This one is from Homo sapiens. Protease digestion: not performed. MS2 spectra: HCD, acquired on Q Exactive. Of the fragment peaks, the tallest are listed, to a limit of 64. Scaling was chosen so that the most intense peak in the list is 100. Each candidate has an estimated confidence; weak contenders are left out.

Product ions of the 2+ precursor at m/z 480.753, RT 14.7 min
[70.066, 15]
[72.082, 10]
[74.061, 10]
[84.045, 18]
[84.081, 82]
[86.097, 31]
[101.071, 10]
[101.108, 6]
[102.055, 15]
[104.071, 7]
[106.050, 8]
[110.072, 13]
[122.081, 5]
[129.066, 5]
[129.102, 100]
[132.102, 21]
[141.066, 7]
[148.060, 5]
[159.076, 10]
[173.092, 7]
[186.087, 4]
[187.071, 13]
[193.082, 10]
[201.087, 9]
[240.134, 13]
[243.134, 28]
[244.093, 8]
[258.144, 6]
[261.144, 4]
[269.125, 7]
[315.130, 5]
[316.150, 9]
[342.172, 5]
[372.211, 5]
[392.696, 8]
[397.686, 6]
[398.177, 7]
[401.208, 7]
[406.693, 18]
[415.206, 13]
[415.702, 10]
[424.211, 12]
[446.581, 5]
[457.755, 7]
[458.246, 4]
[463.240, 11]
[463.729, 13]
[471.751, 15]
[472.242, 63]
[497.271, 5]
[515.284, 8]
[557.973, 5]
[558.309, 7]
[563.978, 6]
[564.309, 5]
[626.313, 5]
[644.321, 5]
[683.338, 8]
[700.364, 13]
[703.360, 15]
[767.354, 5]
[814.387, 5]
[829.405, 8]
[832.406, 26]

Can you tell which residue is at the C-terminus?
Leucine or isoleucine [L/I].

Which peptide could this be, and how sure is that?
KEKEGQEL [high]

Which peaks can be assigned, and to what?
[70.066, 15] [?]
[72.082, 10] [?]
[74.061, 10] [?]
[84.045, 18] [E-H2O immonium]
[84.081, 82] [K-NH3 immonium]
[86.097, 31] [L/I immonium]
[101.071, 10] [Q immonium]
[101.108, 6] [a1]
[102.055, 15] [E immonium]
[104.071, 7] [?]
[106.050, 8] [?]
[110.072, 13] [?]
[122.081, 5] [?]
[129.066, 5] [?]
[129.102, 100] [?]
[132.102, 21] [y1]
[141.066, 7] [?]
[148.060, 5] [?]
[159.076, 10] [?]
[173.092, 7] [?]
[186.087, 4] [?]
[187.071, 13] [?]
[193.082, 10] [?]
[201.087, 9] [?]
[240.134, 13] [b2-H2O]
[243.134, 28] [y2-H2O]
[244.093, 8] [?]
[258.144, 6] [b2]
[261.144, 4] [y2]
[269.125, 7] [?]
[315.130, 5] [int EGQ]
[316.150, 9] [?]
[342.172, 5] [b6-NH3++]
[372.211, 5] [?]
[392.696, 8] [?]
[397.686, 6] [?]
[398.177, 7] [?]
[401.208, 7] [?]
[406.693, 18] [b7-NH3++]
[415.206, 13] [b7++]
[415.702, 10] [?]
[424.211, 12] [?]
[446.581, 5] [?]
[457.755, 7] [?]
[458.246, 4] [?]
[463.240, 11] [?]
[463.729, 13] [?]
[471.751, 15] [prec-H2O++]
[472.242, 63] [prec-NH3++]
[497.271, 5] [b4-H2O]
[515.284, 8] [b4]
[557.973, 5] [?]
[558.309, 7] [?]
[563.978, 6] [?]
[564.309, 5] [?]
[626.313, 5] [?]
[644.321, 5] [?]
[683.338, 8] [b6-NH3]
[700.364, 13] [b6]
[703.360, 15] [y6]
[767.354, 5] [?]
[814.387, 5] [y7-H2O]
[829.405, 8] [b7]
[832.406, 26] [y7]